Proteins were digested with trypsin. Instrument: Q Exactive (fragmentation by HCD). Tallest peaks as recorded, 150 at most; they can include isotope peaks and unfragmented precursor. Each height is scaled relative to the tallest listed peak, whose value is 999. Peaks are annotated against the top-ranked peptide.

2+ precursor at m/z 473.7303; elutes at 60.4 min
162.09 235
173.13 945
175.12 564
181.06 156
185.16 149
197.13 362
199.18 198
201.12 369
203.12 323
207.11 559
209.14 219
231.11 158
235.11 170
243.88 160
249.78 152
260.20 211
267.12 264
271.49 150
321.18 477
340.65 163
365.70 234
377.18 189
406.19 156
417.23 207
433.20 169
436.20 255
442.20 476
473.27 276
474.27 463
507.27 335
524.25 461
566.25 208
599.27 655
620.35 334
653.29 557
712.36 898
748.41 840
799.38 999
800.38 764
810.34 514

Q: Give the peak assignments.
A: 799.38: y7; 712.36: y6; 800.38: y7 isotope; 599.27: y5; 207.11: a2; 321.18: y3; 436.20: y4; 235.11: b2

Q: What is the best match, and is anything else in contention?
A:
1) FSIYDSSK, almost certain

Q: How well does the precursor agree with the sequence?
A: Using the theoretical m/z of 473.7295, one obtains an error of +1.8 ppm.